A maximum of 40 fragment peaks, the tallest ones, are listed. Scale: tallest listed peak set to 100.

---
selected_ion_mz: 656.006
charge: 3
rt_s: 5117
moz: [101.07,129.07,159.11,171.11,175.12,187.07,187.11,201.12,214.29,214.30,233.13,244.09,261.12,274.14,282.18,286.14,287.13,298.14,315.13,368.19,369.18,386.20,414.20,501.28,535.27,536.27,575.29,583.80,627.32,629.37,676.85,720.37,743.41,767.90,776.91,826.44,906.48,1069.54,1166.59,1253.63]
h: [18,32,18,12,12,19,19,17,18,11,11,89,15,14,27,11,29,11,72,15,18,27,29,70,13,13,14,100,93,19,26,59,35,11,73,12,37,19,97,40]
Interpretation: GADAVLSVSPYYNKPTQR [99%]
Modifications: none
Chemical formula: C87H136N24O28
Intensity explained: 91%
Cleavages seen: 14 of 17
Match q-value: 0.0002
Source protein: 4-hydroxy-tetrahydrodipicolinate synthase (dapA, B9L9Q7)
Precursor neutral mass: 1964.996 Da
Order not shown by the fragments: G1-A2, P15-Q17
Peaks accounted for: 175.12 is y1 | 501.28 is y4 | 629.37 is y5 | 743.41 is y6 | 906.48 is y7 | 1069.54 is y8 | 535.27 is y8^2+ | 1166.59 is y9 | 583.80 is y9^2+ | 1253.63 is y10 | 627.32 is y10^2+ | 676.85 is y11^2+ | 720.37 is y12^2+ | 776.91 is y13^2+ | 826.44 is y14^2+ | 129.07 is b2 | 244.09 is b3 | 315.13 is b4 | 414.20 is b5 | 575.29 is y9-NH3^2+ | 767.90 is y13-H2O^2+ | 101.07 is a2 | 287.13 is a4 | 386.20 is a5 | 159.11 is internal-SV-CO | 171.11 is internal-AV | 187.07 is internal-AD | 187.11 is internal-SV | 201.12 is internal-LS | 233.13 is internal-PY-CO | 261.12 is internal-PY | 274.14 is internal-SVS | 286.14 is internal-DAV

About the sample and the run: Species of origin: Nautilia sp. PV-1. Cells lysed in Laemmli buffer with sonication and urea, SDS-PAGE gel bands trypsin-digested, peptides desalted on a precolumn and separated on a 75 µm nano column; label-free spectral counting on Q Exactive HF with nanoelectrospray. Sample details: strain: PV-1; material: cells; genome: NZ_CP026530. Proteolytic enzyme: trypsin. These spectra were measured on Q Exactive HF.